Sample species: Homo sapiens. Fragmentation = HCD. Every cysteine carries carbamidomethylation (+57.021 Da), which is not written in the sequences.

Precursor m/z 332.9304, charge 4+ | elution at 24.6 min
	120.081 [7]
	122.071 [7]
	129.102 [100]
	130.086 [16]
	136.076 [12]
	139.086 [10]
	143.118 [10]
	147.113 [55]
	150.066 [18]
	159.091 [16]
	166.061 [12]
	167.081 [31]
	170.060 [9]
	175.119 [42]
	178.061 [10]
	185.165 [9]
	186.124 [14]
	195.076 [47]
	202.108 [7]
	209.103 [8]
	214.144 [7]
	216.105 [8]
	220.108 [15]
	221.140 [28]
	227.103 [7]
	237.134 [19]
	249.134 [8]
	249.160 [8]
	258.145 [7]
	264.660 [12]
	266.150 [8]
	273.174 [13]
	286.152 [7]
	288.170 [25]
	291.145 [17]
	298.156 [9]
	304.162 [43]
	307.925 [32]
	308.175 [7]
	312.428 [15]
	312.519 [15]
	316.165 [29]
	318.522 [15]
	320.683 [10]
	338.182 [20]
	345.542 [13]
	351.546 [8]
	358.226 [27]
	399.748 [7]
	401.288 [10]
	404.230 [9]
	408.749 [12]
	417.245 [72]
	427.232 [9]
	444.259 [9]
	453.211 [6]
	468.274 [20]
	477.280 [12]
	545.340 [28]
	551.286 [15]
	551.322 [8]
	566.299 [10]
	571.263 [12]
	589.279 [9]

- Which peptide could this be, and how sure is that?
  1) EM[Oxidation]VHTGLKLER 99%

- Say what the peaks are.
    175.119 y1
  264.660 y4-NH3++
  273.174 y4++
  286.152 y2-H2O
  304.162 y2
  318.522 y8+++
  338.182 internal VHT
  351.546 y9+++
  358.226 y6++
  399.748 y7-H2O++
  408.749 y7++
  417.245 y3
  468.274 y8-H2O++
  477.280 y8++
  545.340 y4

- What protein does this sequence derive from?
  Adenylyl cyclase-associated protein 1 (CAP1, Q01518), residues 74 to 84.

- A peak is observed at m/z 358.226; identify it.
  m/z: 358.226 | Ion: y6++ | Description: the last 6 residues (GLKLER), charge 2+

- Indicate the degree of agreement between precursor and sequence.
  Calculation gives m/z 332.9302, hence an error of +0.5 ppm.

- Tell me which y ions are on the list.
  y1, y2, y3, y4, y6, y7, y8 and y9.